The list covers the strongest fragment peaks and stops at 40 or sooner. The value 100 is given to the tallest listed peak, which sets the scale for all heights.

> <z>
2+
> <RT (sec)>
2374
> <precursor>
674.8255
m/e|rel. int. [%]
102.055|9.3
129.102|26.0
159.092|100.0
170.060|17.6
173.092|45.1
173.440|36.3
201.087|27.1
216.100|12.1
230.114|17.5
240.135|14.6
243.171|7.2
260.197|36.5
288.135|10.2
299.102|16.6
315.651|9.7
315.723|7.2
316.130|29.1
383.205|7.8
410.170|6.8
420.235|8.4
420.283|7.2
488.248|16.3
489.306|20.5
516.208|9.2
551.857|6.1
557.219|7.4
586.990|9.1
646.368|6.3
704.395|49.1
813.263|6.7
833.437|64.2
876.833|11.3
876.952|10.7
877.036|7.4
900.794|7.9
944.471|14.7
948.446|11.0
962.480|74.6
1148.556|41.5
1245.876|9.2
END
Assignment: AEWEESQTQKI
Match confidence: high
Mods: none | Chemical formula: C58H89N15O22 | Precursor mass error: +4.3 ppm | Intensity explained: 68% | Backbone bonds with an ion: 6 of 10 | Protein match: Centrosomal protein of 295 kDa (CEP295, Q9C0D2) | Observed mass: 1347.636 Da | Order taken from the database: A1-E2, S6-Q7, T8-Q9, K10-I11
Fragment ions:
102.055 → imm. E
159.092 → imm. W
173.092 → a(2)+
201.087 → b(2)+
216.100 → internal-SQ
230.114 → internal-QT
243.171 → y(2)-NH3+
260.197 → y(2)+
288.135 → internal-EW-CO
316.130 → internal-EW
489.306 → y(4)+
516.208 → b(4)+
704.395 → y(6)+
833.437 → y(7)+
944.471 → y(8)-H2O+
962.480 → y(8)+
1148.556 → y(9)+

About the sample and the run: The sample was prepared from Homo sapiens. Data were acquired on peptides that had not been treated with a protease. These spectra were measured on Orbitrap Fusion.